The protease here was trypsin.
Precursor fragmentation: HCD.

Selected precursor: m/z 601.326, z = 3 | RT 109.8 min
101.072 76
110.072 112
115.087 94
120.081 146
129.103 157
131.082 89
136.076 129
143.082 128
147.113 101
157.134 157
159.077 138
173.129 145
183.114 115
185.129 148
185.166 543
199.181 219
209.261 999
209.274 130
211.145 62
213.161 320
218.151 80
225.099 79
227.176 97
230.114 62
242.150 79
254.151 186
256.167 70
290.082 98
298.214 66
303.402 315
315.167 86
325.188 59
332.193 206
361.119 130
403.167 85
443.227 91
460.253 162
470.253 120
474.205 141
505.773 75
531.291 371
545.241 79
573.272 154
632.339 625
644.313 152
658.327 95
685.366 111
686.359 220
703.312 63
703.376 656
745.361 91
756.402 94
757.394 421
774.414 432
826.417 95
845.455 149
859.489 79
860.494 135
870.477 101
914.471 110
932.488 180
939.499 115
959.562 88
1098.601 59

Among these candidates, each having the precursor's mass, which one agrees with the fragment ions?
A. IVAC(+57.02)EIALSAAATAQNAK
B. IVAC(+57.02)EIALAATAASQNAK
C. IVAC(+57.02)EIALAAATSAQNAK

A, IVAC(+57.02)EIALSAAATAQNAK.

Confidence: 99%
Assigned peaks: y7+ (703.376), y6+ (632.339), a2+ (185.166), y8+ (774.414), b7+ (757.394), y5+ (531.291), b2+ (213.161), b6+ (686.359), y3+ (332.193), y10+ (932.488), y4+ (460.253), y1-H2O+ (129.103), internal IA-CO (157.134), b5+ (573.272), y9+ (845.455), internal IA (185.129), internal AC(+57.02)EI (474.205), internal SA (159.077), internal AC(+57.02)E (361.119), internal AA (143.082), b9-H2O+ (939.499), y7-H2O+ (685.366), y10-H2O+ (914.471), b8+ (870.477), y1+ (147.113), internal C(+57.02)E (290.082), internal AA-CO (115.087), y8-H2O+ (756.402), y4-NH3+ (443.227), internal SA-CO (131.082), y3-NH3+ (315.167), internal C(+57.02)EI (403.167), y2+ (218.151), imm(Q) (101.072), internal IAL (298.214), internal SAA (230.114), y12-H2O+ (1098.601)